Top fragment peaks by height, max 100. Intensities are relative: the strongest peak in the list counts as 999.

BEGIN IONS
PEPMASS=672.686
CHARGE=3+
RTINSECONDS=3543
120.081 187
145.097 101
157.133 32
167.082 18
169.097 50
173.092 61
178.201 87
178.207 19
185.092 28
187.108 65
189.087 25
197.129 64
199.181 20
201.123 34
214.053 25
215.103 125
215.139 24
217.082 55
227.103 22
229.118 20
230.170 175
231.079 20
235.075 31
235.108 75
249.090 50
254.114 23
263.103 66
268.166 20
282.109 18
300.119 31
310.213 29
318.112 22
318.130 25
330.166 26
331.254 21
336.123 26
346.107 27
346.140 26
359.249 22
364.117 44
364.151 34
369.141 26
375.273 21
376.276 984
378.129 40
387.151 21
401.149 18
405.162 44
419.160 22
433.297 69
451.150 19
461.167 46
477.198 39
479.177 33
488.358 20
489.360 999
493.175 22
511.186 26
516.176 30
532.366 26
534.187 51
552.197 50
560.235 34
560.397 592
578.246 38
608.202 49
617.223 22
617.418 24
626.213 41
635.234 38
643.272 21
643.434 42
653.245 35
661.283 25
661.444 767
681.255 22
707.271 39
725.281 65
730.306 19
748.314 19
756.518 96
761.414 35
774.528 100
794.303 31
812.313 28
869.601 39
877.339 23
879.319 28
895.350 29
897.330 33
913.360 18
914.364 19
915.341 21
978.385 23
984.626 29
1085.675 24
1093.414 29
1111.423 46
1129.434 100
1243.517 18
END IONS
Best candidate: VDFDTM[Oxidation]STTDLLTALK[TMT6plex]
ID confidence: 99%
Competing matches: none found
Modifications: oxidation on M6 and a TMT 6/10/11-plex tag on K16 | Chemical formula: C85[13C]4H147N18[15N]O31S | Share of listed intensity explained: 82% | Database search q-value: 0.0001 | Protein: UDP-glucuronosyltransferase (Ugt2b1, Q8R084) | Location: 416-431 | Taxon: Mus musculus | Measured neutral mass: 2015.036 Da
Interpreted peaks:
120.081 → F immonium
145.097 → internal-TA-CO
173.092 → internal-TA
187.108 → a2
189.087 → internal-ST
197.129 → internal-LT-H2O
201.123 → internal-DL-CO
215.103 → b2
215.139 → internal-LT
217.082 → internal-DT
229.118 → internal-DL
230.170 → tag ion
231.079 → internal-TM[Oxidation]-H2O
235.075 → internal-M[Oxidation]S
235.108 → internal-DF-CO
249.090 → internal-TM[Oxidation]
263.103 → internal-DF
300.119 → internal-TTD-H2O
318.112 → internal-TM[Oxidation]S-H2O
318.130 → internal-TTD
330.166 → internal-TDL
336.123 → internal-TM[Oxidation]S
346.107 → internal-DTM[Oxidation]-H2O
346.140 → internal-FDT-H2O
359.249 → y1-NH3
364.117 → internal-DTM[Oxidation]
364.151 → internal-FDT
376.276 → y1
378.129 → internal-DFD
405.162 → internal-STTD
451.150 → internal-DTM[Oxidation]S
477.198 → b4
479.177 → internal-DFDT
489.360 → y2
511.186 → internal-FDTM[Oxidation]
560.235 → b5-H2O
560.397 → y3
578.246 → b5
643.434 → y4-H2O
661.283 → b6-CH4SO
661.444 → y4
707.271 → b6-H2O
725.281 → b6
748.314 → b7-CH4SO
756.518 → y5-H2O
774.528 → y5
794.303 → b7-H2O
812.313 → b7
869.601 → y6-H2O
895.350 → b8-H2O
913.360 → b8
914.364 → b8 M+1
984.626 → y7-H2O
1085.675 → y8-H2O
1111.423 → b10-H2O
1129.434 → b10

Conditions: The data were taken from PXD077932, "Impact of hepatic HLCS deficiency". The sample was obtained from Mus musculus. Digestion was done with trypsin. Fragmentation by HCD; spectra measured on Orbitrap Fusion Lumos.